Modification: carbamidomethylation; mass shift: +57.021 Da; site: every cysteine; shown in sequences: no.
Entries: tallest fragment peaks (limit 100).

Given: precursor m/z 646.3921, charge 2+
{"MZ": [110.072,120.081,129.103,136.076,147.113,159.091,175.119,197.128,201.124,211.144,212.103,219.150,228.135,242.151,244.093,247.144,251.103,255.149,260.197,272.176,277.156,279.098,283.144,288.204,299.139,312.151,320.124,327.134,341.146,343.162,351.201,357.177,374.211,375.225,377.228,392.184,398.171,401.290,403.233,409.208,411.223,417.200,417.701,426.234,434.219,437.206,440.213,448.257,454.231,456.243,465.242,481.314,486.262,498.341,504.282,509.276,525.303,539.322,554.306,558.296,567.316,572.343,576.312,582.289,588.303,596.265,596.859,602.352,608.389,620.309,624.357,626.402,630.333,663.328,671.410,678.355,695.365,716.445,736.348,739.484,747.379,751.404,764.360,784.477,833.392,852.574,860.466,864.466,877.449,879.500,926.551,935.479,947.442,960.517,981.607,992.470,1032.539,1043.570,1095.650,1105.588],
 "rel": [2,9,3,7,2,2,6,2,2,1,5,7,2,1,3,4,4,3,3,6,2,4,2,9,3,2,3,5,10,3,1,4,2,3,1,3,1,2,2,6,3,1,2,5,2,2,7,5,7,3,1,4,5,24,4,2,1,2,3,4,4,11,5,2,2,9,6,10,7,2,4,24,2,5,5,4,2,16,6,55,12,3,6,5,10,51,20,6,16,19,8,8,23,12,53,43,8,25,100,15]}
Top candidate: VPNELLQPLLR 0.99
Modifications: none; Formula: C59H102N16O16; Theoretical neutral mass: 1290.7660 Da; Share of listed intensity explained: 45%; Bond coverage: 10 of 10; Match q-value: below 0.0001; Neutral mass: 1290.770 Da; Order not fixed by the main ion series: none
Ions assigned:
175.119: y1+
197.128: b2+
211.144: internal PL
212.103: internal PN
242.151: internal LQ
244.093: internal NE
288.204: y2+
341.146: internal PNE
357.177: internal NEL
401.290: y3+
440.213: b4+
454.231: internal PNEL
481.314: y4-NH3+
498.341: y4+
539.322: y9-H2O++
567.316: internal PNELL
596.859: y10++
626.402: y5+
739.484: y6+
852.574: y7+
981.607: y8+
1095.650: y9+

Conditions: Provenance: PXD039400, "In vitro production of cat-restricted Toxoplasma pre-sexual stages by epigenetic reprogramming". The study covers Homo sapiens and Toxoplasma gondii RH. Experimental condition: strain: RH AP2XII-1 mAID / AP2XI-2 mAID; material: infected human foreskin fibroblast cells; genotype: AP2XII-1 and AP2XI-2 conditional double knockdown (auxin-inducible degron); treatment: indole-3-acetic acid (AP2 depletion); time: 48 h; medium: DMEM with 10% fetal bovine serum. Digestion protease: trypsin. Measured on Q Exactive HF.